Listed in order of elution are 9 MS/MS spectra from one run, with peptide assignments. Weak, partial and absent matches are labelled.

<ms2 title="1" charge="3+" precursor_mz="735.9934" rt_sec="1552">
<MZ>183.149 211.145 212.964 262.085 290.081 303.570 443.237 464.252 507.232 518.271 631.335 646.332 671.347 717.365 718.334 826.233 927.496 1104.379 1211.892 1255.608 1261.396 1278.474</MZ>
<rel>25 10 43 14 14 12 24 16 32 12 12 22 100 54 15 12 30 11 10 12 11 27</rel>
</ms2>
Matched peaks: 518.27 y4+ | 646.33 y5+ | 717.37 y6+ | 927.50 y8+ | 464.25 y8++ | 290.08 b2+ | 1278.47 b11+ | 262.09 a2+
Proposed peptide: DC(pam)EARPM(ox)GDESPIAQTNQR as its M+1 isotope - 90%
Intensity explained: 37%
Cleavages seen: 5 of 18
Protein: Phosphoserine aminotransferase (PSAT1, A0A3S5ZPF7)
Protein positions: 4-22
Order taken from the database: D1-C2, E3-S11, P12-I13, T16-R19

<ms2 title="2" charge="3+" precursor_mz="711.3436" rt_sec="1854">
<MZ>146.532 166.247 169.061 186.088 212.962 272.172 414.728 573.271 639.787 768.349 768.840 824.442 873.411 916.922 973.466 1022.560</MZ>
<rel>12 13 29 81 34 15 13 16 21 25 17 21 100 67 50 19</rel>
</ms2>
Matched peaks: 639.79 y11++ | 768.35 y13++ | 873.41 y15++ | 916.92 y16++ | 973.47 y17++ | 186.09 b2+ | 169.06 b2-NH3+
Proposed peptide: GQISPIEQGPNDNTYEGRR as its M+1 isotope - 90%
Intensity explained: 70%
Cleavages seen: 5 of 18
Protein: Chloride channel CLIC-like protein 1 (CLCC1, Q1LZF8)
Protein positions: 402-420
Order taken from the database: G1-Q2, P5-I6, E7-Q8, G9-R19

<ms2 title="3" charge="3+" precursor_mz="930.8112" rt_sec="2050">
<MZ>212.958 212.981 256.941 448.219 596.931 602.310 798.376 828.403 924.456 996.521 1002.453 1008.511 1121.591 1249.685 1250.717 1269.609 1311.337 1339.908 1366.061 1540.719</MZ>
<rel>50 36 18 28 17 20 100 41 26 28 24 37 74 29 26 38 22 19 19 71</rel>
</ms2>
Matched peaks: 602.31 y6+ | 828.40 y8+ | 1002.45 y9+ | 1269.61 y12+ | 1540.72 y15+ | 996.52 y19++ | 798.38 b8+ | 448.22 b9++ | 1008.51 b10+ | 1121.59 b11+ | 1249.69 b12+ | 924.46 p-H2O+++
Proposed peptide: RPTPGSSDPLIKPSSPAVC(pam)PEPSSSPK as its M+1 isotope - 90%
Intensity explained: 71%
Cleavages seen: 9 of 26
Order taken from the database: R1-D8, P13-S15, P16-V18, P20-E21, P22-K27

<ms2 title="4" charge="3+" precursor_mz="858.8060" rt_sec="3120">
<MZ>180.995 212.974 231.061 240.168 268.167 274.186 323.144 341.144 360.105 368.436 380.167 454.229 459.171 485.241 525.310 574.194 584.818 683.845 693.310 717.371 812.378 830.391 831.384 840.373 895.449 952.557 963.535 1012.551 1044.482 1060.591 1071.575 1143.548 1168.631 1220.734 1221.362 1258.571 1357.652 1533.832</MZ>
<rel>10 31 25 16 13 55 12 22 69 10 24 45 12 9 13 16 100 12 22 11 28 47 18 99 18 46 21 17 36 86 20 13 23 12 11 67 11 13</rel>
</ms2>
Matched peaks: 274.19 y2+ | 1071.58 y10+ | 1168.63 y11+ | 584.82 y11++ | 963.54 y19++ | 1060.59 y21++ | 341.14 b4+ | 454.23 b5+ | 268.17 PGI internal
Proposed peptide: ADPGIPPPPKAPAPVPPGTVTQVDVR as its M+1 isotope - 60%

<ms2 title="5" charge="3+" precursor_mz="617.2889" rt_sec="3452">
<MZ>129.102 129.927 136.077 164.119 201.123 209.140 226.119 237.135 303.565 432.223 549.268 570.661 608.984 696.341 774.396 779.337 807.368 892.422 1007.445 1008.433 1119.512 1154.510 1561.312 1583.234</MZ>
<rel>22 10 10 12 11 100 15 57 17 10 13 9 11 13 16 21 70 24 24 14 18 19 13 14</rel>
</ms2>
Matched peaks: 779.34 y6+ | 892.42 y7+ | 1007.45 y8+ | 1154.51 y9+ | 807.37 y14++ | 237.14 b2+ | 696.34 b7+ | 129.10 y1-H2O+ | 209.14 a2+ | 226.12 PGA internal
Proposed peptide: HVPGASFFDIEECRDK - 90%
Intensity explained: 67%
Cleavages seen: 5 of 15
Protein: Thiosulfate sulfurtransferase (TST, P00586)
Protein positions: 52-67
Order taken from the database: H1-V2, P3-F7, E11-K16

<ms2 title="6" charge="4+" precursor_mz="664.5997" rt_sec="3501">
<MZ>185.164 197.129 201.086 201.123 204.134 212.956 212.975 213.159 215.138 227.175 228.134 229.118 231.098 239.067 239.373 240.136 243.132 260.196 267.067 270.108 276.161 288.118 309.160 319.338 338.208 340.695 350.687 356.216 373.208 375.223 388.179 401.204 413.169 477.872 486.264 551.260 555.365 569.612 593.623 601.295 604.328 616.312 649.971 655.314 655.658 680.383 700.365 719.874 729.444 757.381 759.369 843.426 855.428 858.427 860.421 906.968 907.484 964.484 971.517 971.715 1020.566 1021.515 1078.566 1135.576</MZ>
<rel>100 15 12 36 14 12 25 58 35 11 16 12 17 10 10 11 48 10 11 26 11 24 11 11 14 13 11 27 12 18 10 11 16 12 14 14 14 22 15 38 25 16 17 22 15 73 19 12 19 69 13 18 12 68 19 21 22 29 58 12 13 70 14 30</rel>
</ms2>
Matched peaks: -
Proposed peptide: no peptide assigned

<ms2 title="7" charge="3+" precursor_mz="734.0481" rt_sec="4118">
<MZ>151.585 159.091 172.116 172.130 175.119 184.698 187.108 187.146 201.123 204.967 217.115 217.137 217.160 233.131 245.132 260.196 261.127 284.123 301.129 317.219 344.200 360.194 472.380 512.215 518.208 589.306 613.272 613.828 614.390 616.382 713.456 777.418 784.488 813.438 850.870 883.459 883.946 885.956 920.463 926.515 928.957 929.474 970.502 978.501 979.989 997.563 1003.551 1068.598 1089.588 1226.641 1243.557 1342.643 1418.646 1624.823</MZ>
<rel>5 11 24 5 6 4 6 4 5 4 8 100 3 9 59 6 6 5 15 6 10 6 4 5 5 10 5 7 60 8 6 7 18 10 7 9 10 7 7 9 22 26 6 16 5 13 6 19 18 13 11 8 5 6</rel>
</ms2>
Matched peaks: 260.20 y2+ | 317.22 y3+ | 614.39 y6+ | 713.46 y7+ | 784.49 y8+ | 1089.59 y10+ | 1226.64 y11+ | 613.83 y11++ | 777.42 y14++ | 928.96 y17++ | 978.50 y18++ | 245.13 b2+ | 344.20 b3+ | 920.46 y17-NH3++ | 217.14 a2+ | 187.11 VS internal | 201.12 SL internal | 159.09 imm(W)
Proposed peptide: MLVSSEDVLHSW(diox)AVPSLGLK - 90%
Intensity explained: 56%
Cleavages seen: 10 of 19
Order taken from the database: M1-L2, S4-E6, D7-L9, S11-W12, P15-L17, L19-K20

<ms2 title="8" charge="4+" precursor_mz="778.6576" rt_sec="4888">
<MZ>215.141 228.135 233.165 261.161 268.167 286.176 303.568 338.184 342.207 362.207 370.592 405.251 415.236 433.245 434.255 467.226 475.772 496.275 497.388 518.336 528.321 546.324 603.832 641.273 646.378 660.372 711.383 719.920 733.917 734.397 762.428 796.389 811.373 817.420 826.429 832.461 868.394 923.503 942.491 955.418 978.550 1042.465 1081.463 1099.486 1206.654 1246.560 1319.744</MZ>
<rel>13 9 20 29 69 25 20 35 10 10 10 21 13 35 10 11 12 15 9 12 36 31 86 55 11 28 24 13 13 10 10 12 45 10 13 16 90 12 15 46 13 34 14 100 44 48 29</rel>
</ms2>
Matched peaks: 338.18 y2+ | 467.23 y3+ | 641.27 y4+ | 811.37 y6+ | 868.39 y7+ | 955.42 y8+ | 1042.47 y9+ | 1099.49 y10+ | 1246.56 y11+ | 942.49 y26+++ | 286.18 b3+ | 433.25 b4+ | 546.32 b5+ | 762.43 b15++ | 1081.46 y10-H2O+ | 268.17 b3-H2O+ | 415.24 b4-H2O+ | 528.32 b5-H2O+ | 405.25 a4+ | 518.34 a5+ | 215.14 TL internal | 228.14 GGL internal | 233.17 LF-CO internal | 261.16 LF internal | 362.21 TLF internal | 496.28 PGILD internal
Proposed peptide: ATLFLPPGSKPFPGILDLFGSSGGLC(pam)EYR as its M+1 isotope - 90%
Intensity explained: 67%
Cleavages seen: 13 of 28
Protein: Acyl-CoA thioesterase 4 (DNAL1, F1MS49)
Protein positions: 146-174
Order taken from the database: A1-L3, P6-I15, L16-L18, G24-L25, Y28-R29

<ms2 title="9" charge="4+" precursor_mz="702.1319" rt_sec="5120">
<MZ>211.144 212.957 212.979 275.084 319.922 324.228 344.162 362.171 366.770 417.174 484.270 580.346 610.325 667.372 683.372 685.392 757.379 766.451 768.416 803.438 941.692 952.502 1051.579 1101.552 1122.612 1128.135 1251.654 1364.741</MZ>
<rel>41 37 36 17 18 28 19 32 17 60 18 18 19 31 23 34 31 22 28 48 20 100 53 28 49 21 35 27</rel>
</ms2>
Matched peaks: 580.35 y5+ | 766.45 y7+ | 952.50 y9+ | 1051.58 y10+ | 1122.61 y11+ | 1251.65 y12+ | 1364.74 y13+ | 803.44 y16++ | 211.14 b2+ | 324.23 b3+ | 685.39 b6+ | 1101.55 b10+ | 667.37 b6-H2O+ | 344.16 PYT-H2O internal | 362.17 PYT internal | 417.17 PGFD internal
Proposed peptide: PLLPYTPGFDVAGIIEAVGESVSAFKK - 90%
Intensity explained: 69%
Cleavages seen: 12 of 26
Protein: Zeta-crystallin (CRYZ, O97764)
Protein positions: 63-89
Order taken from the database: P1-L2, P4-T6, P7-D10, A12-I14, G19-E20, S21-V22, S23-K27

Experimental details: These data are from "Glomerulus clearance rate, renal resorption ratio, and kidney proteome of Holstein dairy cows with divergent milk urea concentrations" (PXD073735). The sample originates from Bos taurus. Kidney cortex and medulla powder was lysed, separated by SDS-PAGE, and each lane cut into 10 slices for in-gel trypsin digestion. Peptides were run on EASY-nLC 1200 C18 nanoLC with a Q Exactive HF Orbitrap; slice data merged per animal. The sample: strain: German Holstein; material: kidney cortex and medulla; medium: total mixed ration, 15% crude protein. Digestion protease: trypsin. Measurements were performed with Q Exactive HF as the instrument.